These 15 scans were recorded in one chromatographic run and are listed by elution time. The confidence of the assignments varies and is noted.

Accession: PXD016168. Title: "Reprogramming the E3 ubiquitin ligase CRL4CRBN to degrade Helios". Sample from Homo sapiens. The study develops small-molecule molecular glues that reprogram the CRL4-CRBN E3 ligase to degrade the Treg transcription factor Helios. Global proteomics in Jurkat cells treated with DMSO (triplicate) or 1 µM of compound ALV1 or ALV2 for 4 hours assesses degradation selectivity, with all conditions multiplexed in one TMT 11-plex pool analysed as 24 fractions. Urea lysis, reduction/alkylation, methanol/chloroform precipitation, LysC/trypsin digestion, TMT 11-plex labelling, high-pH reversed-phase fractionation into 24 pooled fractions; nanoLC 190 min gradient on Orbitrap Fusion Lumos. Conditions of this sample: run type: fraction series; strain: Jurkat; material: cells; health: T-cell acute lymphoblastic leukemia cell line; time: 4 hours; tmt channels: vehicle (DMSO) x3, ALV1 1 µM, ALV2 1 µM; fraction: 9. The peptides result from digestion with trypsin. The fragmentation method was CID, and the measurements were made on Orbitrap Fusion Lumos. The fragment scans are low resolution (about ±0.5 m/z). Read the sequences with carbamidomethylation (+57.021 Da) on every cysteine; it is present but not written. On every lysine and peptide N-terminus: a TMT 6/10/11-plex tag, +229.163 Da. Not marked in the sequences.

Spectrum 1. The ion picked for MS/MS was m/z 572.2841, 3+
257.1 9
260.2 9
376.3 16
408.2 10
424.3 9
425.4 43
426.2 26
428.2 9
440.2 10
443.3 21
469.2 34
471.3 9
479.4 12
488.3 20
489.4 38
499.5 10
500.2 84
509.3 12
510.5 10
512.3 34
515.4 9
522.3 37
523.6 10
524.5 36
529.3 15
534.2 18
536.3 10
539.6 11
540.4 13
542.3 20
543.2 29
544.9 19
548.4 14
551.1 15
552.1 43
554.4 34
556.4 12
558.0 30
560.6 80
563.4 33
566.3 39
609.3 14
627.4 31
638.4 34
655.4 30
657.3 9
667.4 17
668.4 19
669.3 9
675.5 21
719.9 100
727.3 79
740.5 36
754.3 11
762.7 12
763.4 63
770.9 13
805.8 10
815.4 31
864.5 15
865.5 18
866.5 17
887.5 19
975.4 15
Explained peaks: 542.3: y4 | 657.3: y5 +D | 815.4: y7 +GT | 408.2: y7²⁺ | 975.4: y8 +C | 488.3: y8²⁺ | 544.9: y9²⁺ +L | 443.3: b2 +NV | 540.4: b3 +P | 627.4: b4 +S | 740.5: b5 +L | 770.9: b12²⁺ | 522.3: b3-H2O | 609.3: b4-H2O | 512.3: a3 | 479.4: b7²⁺ or y8-H2O²⁺ | 566.3: precursor-H2O³⁺
Top candidate: NVPSLCGTDHTER - 99%
Chemical formula: C67[13C]4H116N21[15N]O25S
Calculated mass: 1713.8307 Da
Protein: Protein kinase C beta type (PRKCB, P05771)

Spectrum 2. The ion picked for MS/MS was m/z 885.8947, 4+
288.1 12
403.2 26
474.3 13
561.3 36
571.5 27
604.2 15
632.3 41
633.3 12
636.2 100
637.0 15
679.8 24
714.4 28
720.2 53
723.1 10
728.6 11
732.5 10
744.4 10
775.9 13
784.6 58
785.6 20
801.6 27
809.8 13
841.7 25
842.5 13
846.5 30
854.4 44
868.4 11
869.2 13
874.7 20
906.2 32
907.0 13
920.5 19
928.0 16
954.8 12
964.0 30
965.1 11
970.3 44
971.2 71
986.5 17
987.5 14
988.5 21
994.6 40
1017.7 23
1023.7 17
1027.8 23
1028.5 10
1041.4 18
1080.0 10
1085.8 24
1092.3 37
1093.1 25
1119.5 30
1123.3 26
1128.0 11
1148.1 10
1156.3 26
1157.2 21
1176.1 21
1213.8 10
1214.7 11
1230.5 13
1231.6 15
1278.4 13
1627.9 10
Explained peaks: 288.1: y2 +LR | 403.2: y3 +D | 474.3: y4 +A | 561.3: y5 +S | 632.3: y6 +A | 986.5: y10 | 1230.5: y12 +DE | 679.8: y13²⁺ +Q | 571.5: b9²⁺ | 720.2: b12²⁺ +EPA | 784.6: b13²⁺ +E | 841.7: b14²⁺ +N | 906.2: b15²⁺ +E | 970.3: b16²⁺ +Q | 1027.8: b17²⁺ +D | 1092.3: b18²⁺ +E | 1156.3: b19²⁺ +Q | 1213.8: b20²⁺ +D | 1278.4: b21²⁺ +E | 636.2: b4 or b10²⁺ | 744.4: y14²⁺ or y7-NH3 | 633.3: y6 isotope
Top candidate: TAM(ox)STPHVAEPAENEQDEQDEN(-nh3)GAEASADLR - 60%; alternatively something else - 40%

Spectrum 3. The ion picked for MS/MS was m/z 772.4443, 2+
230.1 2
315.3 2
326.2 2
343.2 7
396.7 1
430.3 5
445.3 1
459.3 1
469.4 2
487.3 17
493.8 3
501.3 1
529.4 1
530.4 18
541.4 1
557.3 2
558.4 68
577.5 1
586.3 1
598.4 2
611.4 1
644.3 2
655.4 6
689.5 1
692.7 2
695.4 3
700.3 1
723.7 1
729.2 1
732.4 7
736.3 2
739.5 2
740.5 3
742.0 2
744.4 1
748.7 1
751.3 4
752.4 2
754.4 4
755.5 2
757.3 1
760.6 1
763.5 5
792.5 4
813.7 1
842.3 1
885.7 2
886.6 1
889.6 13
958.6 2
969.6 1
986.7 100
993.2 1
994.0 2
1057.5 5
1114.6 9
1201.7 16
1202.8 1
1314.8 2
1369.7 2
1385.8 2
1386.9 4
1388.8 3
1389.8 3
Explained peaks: 598.4: y6 | 695.4: y7 +P | 792.5: y8 +P | 889.6: y9 +P | 986.7: y10 +P | 493.8: y10²⁺ | 1057.5: y11 +A | 1114.6: y12 +G | 430.3: b2 +LS | 487.3: b3 +G | 558.4: b4 +A | 655.4: b5 +P | 1369.7: b13 | 315.3: a1 | 530.4: a4 | 1201.7: y13 or b11 | 763.5: precursor-H2O²⁺
Top candidate: LSGAPPPPPSAPAR - 99%
Chemical formula: C67[13C]4H115N18[15N]O19
Calculated mass: 1542.8721 Da
Protein: BLOC-1-related complex subunit 6 (BORCS6, Q96GS4)

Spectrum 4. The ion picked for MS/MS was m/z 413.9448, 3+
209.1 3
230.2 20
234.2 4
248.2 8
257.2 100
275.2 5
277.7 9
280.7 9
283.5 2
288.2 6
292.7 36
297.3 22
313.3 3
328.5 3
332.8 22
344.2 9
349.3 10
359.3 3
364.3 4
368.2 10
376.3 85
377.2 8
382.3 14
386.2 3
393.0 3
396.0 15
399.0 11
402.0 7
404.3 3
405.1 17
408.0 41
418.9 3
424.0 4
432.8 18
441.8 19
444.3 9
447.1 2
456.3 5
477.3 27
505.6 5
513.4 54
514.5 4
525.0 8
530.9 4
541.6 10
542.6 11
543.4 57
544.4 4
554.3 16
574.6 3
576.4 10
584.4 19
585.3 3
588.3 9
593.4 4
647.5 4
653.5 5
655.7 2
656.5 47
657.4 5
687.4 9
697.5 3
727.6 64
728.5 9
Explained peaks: 376.3: y1 +K | 513.4: y2 +H | 257.2: y2²⁺ | 584.4: y3 +A | 292.7: y3²⁺ | 697.5: y4 +L | 349.3: y4²⁺ | 399.0: y5²⁺ +V | 444.3: b2 +TI | 543.4: b3 +V | 656.5: b4 +L | 727.6: b5 +A | 364.3: b5²⁺ | 432.8: b6²⁺ +H | 359.3: y1-NH3 | 408.0: precursor-H2O³⁺ | 377.2: y1 isotope | 514.5: y2 isotope | 544.4: b3 isotope | 585.3: y3 isotope | 657.4: b4 isotope | 728.5: b5 isotope
Top candidate: TIVLAHK - 98%
Chemical formula: C52[13C]8H104N12[15N]2O13
Calculated mass: 1238.8116 Da
Protein: S-adenosylmethionine synthase isoform type-2 (MAT2A, P31153)

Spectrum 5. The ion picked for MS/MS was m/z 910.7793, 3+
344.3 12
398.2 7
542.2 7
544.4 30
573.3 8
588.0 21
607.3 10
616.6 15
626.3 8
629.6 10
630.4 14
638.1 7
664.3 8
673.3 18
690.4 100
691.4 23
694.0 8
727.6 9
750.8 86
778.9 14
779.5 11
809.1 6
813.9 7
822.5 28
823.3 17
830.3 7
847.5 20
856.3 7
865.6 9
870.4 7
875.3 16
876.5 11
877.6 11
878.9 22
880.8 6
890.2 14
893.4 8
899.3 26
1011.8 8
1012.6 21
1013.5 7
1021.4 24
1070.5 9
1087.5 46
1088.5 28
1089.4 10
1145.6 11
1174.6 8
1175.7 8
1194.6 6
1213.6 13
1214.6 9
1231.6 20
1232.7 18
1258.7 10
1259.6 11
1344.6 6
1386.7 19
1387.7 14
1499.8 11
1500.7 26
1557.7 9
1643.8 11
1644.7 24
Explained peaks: 690.4: y4 | 1087.5: y8 | 544.4: y8²⁺ | 1174.6: y9 +S | 588.0: y9²⁺ | 1231.6: y10 +G | 616.6: y10²⁺ | 1344.6: y11 +L | 344.3: b1 +N | 626.3: b4 +PGQ | 727.6: b5 +T | 573.3: b8²⁺ +CEQ(deam) | 1258.7: b9 +L | 1386.7: b10 +Q | 694.0: b10²⁺ | 1499.8: b11 +L | 750.8: b11²⁺ | 778.9: b12²⁺ +G | 1643.8: b13 +S | 822.5: b13²⁺ | 1021.4: b17²⁺ | 1070.5: y8-NH3 | 607.3: y10-H2O²⁺ | 870.4: b6-NH3 | 673.3: y11²⁺ or y4-NH3 | 1145.6: b8 or y19²⁺ | 691.4: y4 isotope | 1088.5: y8 isotope | 1232.7: y10 isotope | 1387.7: b10 isotope
Top candidate: NPGQTCEQ(deam)LQLGSPNGEPCGK - 90%
Chemical formula: C107[13C]8H186N30[15N]2O40S2
Calculated mass: 2729.3155 Da
Protein: Integrin alpha-4 (ITGA4, P13612)

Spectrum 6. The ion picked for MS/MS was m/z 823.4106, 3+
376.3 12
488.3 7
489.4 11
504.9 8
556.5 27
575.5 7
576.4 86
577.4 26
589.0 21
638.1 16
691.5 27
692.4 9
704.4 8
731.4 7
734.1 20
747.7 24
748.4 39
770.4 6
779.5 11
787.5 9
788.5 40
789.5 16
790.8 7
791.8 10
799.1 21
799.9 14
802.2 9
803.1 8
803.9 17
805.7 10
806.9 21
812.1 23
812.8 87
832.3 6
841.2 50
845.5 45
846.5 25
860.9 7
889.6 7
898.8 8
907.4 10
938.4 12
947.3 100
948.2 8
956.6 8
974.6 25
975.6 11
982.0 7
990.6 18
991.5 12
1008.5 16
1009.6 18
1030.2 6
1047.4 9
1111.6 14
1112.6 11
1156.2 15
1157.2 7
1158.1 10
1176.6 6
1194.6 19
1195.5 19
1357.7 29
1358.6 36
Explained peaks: 376.3: y1 +K | 489.4: y2 +L | 576.4: y3 +S | 691.5: y4 +N(deam) | 788.5: y5 +P | 845.5: y6 +G | 974.6: y7 +E | 1111.6: y8 +H | 556.5: y8²⁺ | 638.1: y9²⁺ +Y | 731.4: y10²⁺ +W | 488.3: b2 +EE | 779.5: b4 +YQ | 907.4: b5 +Q | 1008.5: b6 +T | 504.9: b6²⁺ | 1194.6: b7 +W | 1357.7: b8 +Y | 747.7: b9²⁺ +H | 812.8: b10²⁺ +E | 841.2: b11²⁺ +G | 947.3: b13²⁺ +PN(deam) | 990.6: b14²⁺ +S | 770.4: y5-H2O | 956.6: y7-H2O | 1176.6: b7-H2O | 577.4: y3 isotope | 692.4: y4 isotope | 789.5: y5 isotope | 846.5: y6 isotope | 975.6: y7 isotope | 1112.6: y8 isotope
Top candidate: EEYQQTWYHEGPN(deam)SLK - 99%
Chemical formula: C106[13C]8H164N24[15N]2O35
Calculated mass: 2467.2061 Da
Protein: U4/U6 small nuclear ribonucleoprotein Prp4 (PRPF4, O43172)

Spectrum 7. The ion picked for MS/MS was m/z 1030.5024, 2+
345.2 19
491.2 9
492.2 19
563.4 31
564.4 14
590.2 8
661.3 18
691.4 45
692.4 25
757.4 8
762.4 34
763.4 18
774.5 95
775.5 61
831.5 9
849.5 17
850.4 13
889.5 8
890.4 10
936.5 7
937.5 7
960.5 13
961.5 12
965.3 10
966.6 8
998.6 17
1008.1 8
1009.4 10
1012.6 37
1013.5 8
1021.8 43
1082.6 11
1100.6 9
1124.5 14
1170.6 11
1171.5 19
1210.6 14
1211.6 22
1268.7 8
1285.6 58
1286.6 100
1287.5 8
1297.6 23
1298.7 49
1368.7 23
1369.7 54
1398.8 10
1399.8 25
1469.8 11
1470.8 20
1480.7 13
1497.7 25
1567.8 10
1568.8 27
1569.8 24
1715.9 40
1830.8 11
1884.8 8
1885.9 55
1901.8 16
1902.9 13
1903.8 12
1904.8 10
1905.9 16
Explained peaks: 491.2: y4 | 590.2: y5 +V | 661.3: y6 +A | 774.5: y7 +I | 889.5: y8 +D | 960.5: y9 +A | 1210.6: y11 +SY | 1297.6: y12 +S | 1368.7: y13 +A | 1567.8: y15 +AQ | 345.2: b1 +D | 492.2: b2 +F | 563.4: b3 +A | 691.4: b4 +Q | 762.4: b5 +A | 849.5: b6 +S | 936.5: b7 +S | 1170.6: b9 +YA | 1285.6: b10 +D | 1398.8: b11 +I | 1469.8: b12 +A | 1568.8: b13 +V | 1884.8: b16 +NSD | 757.4: y7-NH3 | 831.5: b6-H2O | 1082.6: b8-NH3 | 564.4: b3 isotope | 692.4: b4 isotope | 763.4: b5 isotope | 775.5: y7 isotope | 1569.8: b13 isotope
Top candidate: DFAQASSYADIAVNSDR via the M+1 peak - 70%; alternatively DFAQ(deam)ASSYADIAVNSDR - 25%
Protein: Intraflagellar transport protein 88 homolog (IFT88, Q13099)

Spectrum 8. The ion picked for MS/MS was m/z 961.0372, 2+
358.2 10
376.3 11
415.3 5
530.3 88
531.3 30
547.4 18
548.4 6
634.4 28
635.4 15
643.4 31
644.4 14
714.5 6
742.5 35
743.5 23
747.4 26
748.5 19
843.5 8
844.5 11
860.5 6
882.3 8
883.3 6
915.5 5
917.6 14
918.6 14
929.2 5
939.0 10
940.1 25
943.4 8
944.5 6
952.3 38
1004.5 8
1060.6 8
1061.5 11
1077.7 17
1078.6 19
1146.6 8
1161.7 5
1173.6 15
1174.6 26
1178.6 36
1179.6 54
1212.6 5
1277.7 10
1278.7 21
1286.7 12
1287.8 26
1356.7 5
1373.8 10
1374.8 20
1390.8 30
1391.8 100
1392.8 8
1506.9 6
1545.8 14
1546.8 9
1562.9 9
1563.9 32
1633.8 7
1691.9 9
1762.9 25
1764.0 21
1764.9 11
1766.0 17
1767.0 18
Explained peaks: 376.3: y1 +K | 547.4: y3 +GN | 634.4: y4 +S | 747.4: y5 +L | 860.5: y6 +I | 917.6: y7 +G | 1077.7: y8 +C | 1178.6: y9 +T | 1277.7: y10 +V | 1390.8: y11 +L | 1562.9: y13 +GD | 358.2: b1 +Q | 415.3: b2 +G | 530.3: b3 +D | 643.4: b4 +L | 742.5: b5 +V | 843.5: b6 +T | 1173.6: b9 +CGI | 1286.7: b10 +L | 1373.8: b11 +S | 1161.7: y9-NH3 | 1545.8: y13-NH3 | 1356.7: b11-NH3 | 714.5: a5 | 1060.6: b8 or y8-NH3 | 531.3: b3 isotope | 548.4: y3 isotope | 635.4: y4 isotope | 644.4: b4 isotope | 1546.8: y13-NH3 isotope
Top candidate: QGDLVTCGILSGNK via the M+1 peak - 98%
Chemical formula: C76[13C]8H144N20[15N]2O26S
Calculated mass: 1919.0552 Da
Protein: Iron-responsive element-binding protein 2 (IREB2, P48200)

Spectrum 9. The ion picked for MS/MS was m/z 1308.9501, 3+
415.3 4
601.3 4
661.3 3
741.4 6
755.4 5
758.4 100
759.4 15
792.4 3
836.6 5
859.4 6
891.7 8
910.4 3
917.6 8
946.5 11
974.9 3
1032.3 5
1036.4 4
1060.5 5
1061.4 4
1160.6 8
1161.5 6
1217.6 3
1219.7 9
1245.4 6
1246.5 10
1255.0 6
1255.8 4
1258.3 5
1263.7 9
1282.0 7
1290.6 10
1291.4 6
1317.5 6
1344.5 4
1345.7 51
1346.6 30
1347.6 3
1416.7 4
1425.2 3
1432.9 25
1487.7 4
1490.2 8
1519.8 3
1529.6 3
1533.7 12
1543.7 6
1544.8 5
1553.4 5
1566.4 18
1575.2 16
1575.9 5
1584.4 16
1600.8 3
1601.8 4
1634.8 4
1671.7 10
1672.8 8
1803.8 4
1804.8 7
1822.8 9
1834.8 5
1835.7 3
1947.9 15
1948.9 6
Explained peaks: 661.3: y5 | 758.4: y6 +P | 859.4: y7 +T | 946.5: y8 +S | 1246.5: y11 +NAN(deam) | 1317.5: y12 +A | 1416.7: y13 +V | 1487.7: y14 +A | 1290.6: y25²⁺ | 415.3: b2 +GQ | 1160.6: b10 | 1217.6: b11 +G | 1345.7: b12 +Q | 1529.6: b14 +PS | 1600.8: b15 +A | 1671.7: b16 +A | 1834.8: b17 +Y | 1947.9: b18 +L | 1219.7: b23²⁺ | 1432.9: b28²⁺ | 1490.2: b29²⁺ +N(deam) | 1533.7: b30²⁺ +S | 1584.4: b31²⁺ +T | 741.4: y6-NH3 | 1575.2: b31-H2O²⁺ | 759.4: y6 isotope | 1161.5: b10 isotope | 1346.6: b12 isotope | 1601.8: b15 isotope | 1835.7: b17 isotope | 1948.9: b18 isotope
Top candidate: GQPGNAYDGAGQPSAAYLSMSQGAVANAN(deam)STPPPYER - 65%; alternatively GQPGNAYDGAGQPSAAYLSMSQGAVAN(deam)ANSTPPPYER - 30%
Protein: RNA-binding protein 14 (RBM14, Q96PK6)

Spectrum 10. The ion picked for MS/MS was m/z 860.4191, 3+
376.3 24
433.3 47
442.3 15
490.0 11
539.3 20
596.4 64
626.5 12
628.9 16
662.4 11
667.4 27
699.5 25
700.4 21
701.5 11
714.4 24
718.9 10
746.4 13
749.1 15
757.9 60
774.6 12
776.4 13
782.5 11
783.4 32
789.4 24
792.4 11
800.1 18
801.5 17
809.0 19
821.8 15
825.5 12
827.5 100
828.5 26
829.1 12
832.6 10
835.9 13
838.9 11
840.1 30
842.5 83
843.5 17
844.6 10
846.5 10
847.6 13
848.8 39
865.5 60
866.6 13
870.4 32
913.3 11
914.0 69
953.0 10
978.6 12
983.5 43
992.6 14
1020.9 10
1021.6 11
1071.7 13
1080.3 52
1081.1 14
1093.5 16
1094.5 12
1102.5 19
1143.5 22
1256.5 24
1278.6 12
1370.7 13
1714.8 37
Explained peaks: 376.3: y1 +K | 539.3: y2 +Y | 596.4: y3 +G | 667.4: y4 +A | 865.5: y6 +PT | 433.3: y6²⁺ | 978.6: y7 +L | 490.0: y7²⁺ | 662.4: y11²⁺ | 718.9: y12²⁺ +L | 1143.5: b8 | 1256.5: b9 +L | 628.9: b9²⁺ | 714.4: b11²⁺ +GN | 757.9: b12²⁺ +S | 801.5: b13²⁺ +S | 1714.8: b14 +L | 992.6: b17²⁺ +PTA | 1020.9: b18²⁺ +G | 1102.5: b19²⁺ +Y | 847.6: y6-H2O | 792.4: b13-H2O²⁺ | 809.0: b14-H3PO4²⁺ | 848.8: b14-H2O²⁺ | 983.5: b17-H2O²⁺ | 1093.5: b19-H2O²⁺ | 776.4: b5-H3PO4 or y13²⁺ | 827.5: precursor-H3PO4³⁺ | 866.6: y6 isotope
Top candidate: SFENS(ph)PGDLGNSSLPTAGYK - 85%; alternatively something else - 15%
Chemical formula: C104[13C]8H174N25[15N]2O40P
Calculated mass: 2578.2358 Da
Protein: Protein AF-10 (MLLT10, P55197)

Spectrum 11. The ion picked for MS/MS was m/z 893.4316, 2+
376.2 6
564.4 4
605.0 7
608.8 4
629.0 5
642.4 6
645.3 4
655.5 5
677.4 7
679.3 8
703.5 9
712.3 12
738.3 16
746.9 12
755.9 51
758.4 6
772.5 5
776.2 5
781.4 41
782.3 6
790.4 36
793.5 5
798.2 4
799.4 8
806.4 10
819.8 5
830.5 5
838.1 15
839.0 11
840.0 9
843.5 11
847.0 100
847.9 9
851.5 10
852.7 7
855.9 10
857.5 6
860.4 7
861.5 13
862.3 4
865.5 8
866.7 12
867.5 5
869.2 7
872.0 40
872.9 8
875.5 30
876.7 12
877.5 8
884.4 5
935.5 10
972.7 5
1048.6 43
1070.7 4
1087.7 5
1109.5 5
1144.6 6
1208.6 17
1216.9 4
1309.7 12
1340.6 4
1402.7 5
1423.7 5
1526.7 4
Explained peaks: 738.3: y7 | 851.5: y8 +L | 1109.5: y10 +EE | 677.4: b5 | 806.4: b6 +E | 935.5: b7 +E | 1048.6: b8 +L | 1309.7: b10 +CT | 1423.7: b11 +N | 1208.6: y11 or b9 | 884.4: precursor-H2O²⁺
Top candidate: GFGSVEELCTNSSLG - 90%
Chemical formula: C72[13C]4H121N18[15N]O28S
Calculated mass: 1784.8454 Da
Protein: DNA excision repair protein ERCC-6-like (ERCC6L, Q2NKX8)

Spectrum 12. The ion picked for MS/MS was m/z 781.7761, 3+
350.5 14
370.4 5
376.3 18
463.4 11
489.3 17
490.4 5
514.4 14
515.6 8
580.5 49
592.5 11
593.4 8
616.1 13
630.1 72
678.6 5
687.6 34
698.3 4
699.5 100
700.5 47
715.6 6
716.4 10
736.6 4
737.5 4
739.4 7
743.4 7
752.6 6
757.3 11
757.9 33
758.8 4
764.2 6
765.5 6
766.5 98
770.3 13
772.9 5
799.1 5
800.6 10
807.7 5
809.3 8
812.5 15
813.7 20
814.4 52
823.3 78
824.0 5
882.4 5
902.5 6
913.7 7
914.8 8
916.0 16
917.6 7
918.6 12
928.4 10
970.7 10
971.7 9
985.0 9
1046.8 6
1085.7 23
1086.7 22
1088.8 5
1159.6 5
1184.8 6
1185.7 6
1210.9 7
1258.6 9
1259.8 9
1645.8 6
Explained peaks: 376.3: y1 +K | 489.3: y2 +I | 699.5: y4 +PL | 350.5: y4²⁺ | 812.5: y5 +L | 913.7: y6 +T | 970.7: y7 +G | 1085.7: y8 +N(deam) | 1184.8: y9 +V | 916.0: y14²⁺ | 514.4: b2 +FH | 739.4: b4 +PQ | 370.4: b4²⁺ | 902.5: b5 +Y | 515.6: b6²⁺ +Q | 1159.6: b7 +E | 580.5: b7²⁺ | 1258.6: b8 +V | 630.1: b8²⁺ | 687.6: b9²⁺ +N(deam) | 766.5: b11²⁺ +GT | 823.3: b12²⁺ +L | 928.4: b14²⁺ +PL | 985.0: b15²⁺ +I | 757.3: b11-H2O²⁺ | 490.4: y2 isotope | 700.5: y4 isotope | 1259.8: b8 isotope
Top candidate: FHPQYQEVN(deam)GTLPLIK - 98%
Chemical formula: C104[13C]8H173N23[15N]2O29
Calculated mass: 2342.3040 Da
Protein: Sacsin (SACS, Q9NZJ4)

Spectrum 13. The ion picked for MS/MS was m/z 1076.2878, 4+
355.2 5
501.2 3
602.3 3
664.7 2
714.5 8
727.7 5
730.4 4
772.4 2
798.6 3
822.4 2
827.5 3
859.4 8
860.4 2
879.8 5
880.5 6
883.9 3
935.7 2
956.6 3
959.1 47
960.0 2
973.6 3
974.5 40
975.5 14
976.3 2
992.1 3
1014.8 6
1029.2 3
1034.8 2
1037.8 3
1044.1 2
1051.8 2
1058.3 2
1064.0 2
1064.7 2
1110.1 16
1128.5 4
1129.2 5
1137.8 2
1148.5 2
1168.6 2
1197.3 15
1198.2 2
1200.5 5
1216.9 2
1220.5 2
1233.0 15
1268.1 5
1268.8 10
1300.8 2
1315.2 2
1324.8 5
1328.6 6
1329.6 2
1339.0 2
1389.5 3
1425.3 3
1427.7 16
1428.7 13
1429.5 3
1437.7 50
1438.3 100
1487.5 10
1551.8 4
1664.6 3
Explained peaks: 1197.3: y21²⁺ | 1233.0: y22²⁺ +A | 1389.5: y25²⁺ +ELA | 1437.7: y26²⁺ +P | 959.1: y26³⁺ | 1487.5: y27²⁺ +V | 1664.6: y30²⁺ +PEQ | 1110.1: y30³⁺ | 501.2: b3 +EAA | 602.3: b4 +T | 730.4: b5 +Q | 859.4: b6 +E | 974.5: b7 +D | 1200.5: b9 +PE | 1328.6: b10 +Q | 1427.7: b11 +V | 1137.8: b19²⁺ | 860.4: b6 isotope | 975.5: b7 isotope | 1329.6: b10 isotope | 1428.7: b11 isotope
Top candidate: EAATQEDPEQVPELAAHEVSASEAEERPVAEEEILLR via the M+1 peak - 99%
Chemical formula: C180[13C]4H295N48[15N]O69
Calculated mass: 4300.1186 Da
Protein: U3 small nucleolar RNA-associated protein 14 homolog C (UTP14C, Q5TAP6)

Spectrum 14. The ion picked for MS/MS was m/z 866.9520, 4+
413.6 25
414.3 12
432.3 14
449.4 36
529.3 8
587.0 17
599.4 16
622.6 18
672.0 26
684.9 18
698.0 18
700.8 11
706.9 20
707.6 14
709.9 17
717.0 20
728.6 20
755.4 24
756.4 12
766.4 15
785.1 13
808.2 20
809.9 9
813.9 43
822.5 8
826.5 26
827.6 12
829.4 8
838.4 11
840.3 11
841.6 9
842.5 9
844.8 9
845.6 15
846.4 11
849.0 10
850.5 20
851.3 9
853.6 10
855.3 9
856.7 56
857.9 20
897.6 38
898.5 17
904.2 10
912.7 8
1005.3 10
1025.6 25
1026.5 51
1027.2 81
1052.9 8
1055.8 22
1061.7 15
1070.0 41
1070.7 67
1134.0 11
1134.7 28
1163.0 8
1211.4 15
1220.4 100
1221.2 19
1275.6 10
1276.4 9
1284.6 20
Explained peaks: 587.0: y10²⁺ | 622.6: y11²⁺ +A | 672.0: y12²⁺ +V | 728.6: y13²⁺ +L | 785.1: y14²⁺ +I | 841.6: y15²⁺ +L | 912.7: y17²⁺ +AA | 1026.5: y19²⁺ +PM | 1070.0: y20²⁺ +S | 1134.0: y21²⁺ +Q | 1163.0: y22²⁺ +G | 1220.4: y23²⁺ +N(deam) | 813.9: y23³⁺ | 1284.6: y24²⁺ +Q | 432.3: b2 +TT | 755.4: b5 +PPE | 826.5: b6 +A | 897.6: b7 +A | 449.4: b7²⁺ | 1025.6: b8 +Q | 1005.3: b18²⁺ | 856.7: b15²⁺ or y24³⁺ | 756.4: b5 isotope | 827.6: b6 isotope | 898.5: b7 isotope
Top candidate: TTPPEAAQN(deam)GQSPMAALILVADNAGGSHASK via the M+1 peak - 85%; alternatively something else - 15%
Chemical formula: C142[13C]8H245N39[15N]2O50S
Calculated mass: 3462.7819 Da
Protein: Interferon regulatory factor 2-binding protein 2 (IRF2BP2, Q7Z5L9)

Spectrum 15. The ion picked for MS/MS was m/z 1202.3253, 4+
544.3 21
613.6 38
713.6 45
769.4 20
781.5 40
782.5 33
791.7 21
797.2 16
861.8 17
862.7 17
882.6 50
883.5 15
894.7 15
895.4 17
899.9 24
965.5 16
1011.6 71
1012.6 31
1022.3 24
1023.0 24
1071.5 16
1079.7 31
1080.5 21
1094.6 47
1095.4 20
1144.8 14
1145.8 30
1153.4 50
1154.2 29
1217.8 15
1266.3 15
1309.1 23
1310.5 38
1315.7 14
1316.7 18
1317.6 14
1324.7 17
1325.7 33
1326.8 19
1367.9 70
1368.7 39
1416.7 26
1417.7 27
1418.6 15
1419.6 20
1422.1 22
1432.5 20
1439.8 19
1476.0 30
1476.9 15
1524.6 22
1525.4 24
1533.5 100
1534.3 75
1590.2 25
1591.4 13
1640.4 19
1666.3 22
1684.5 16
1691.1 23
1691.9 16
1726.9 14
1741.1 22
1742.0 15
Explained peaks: 613.6: y10²⁺ | 713.6: y12²⁺ +AE | 791.7: y14²⁺ +GV | 1079.7: y19²⁺ | 1153.4: y20²⁺ +F | 1310.5: y23²⁺ +GEQ | 1367.9: y24²⁺ +D | 1432.5: y25²⁺ +E | 1476.0: y26²⁺ +S | 1533.5: y27²⁺ +D | 1640.4: y29²⁺ +TI | 544.3: b3 +LSN | 769.4: b5 +PQ | 882.6: b6 +I | 1011.6: b7 +E | 1325.7: b9 +WQ | 1439.8: b10 +N | 1324.7: b21²⁺ | 1691.1: b28²⁺ | 1315.7: b21-H2O²⁺ | 1741.1: b13 or y31²⁺ | 883.5: b6 isotope | 1012.6: b7 isotope | 1326.8: b9 isotope
Top candidate: LSNPQIEWQNSTIDSEDGEQFDNMTDGVAEPMHGSLAGVK via the M+1 peak - 55%; alternatively LSNPQIEWQNSTIDSEDGEQFDN(deam)MTDGVAEPMHGSLAGVK - 15%; alternatively something else - 30%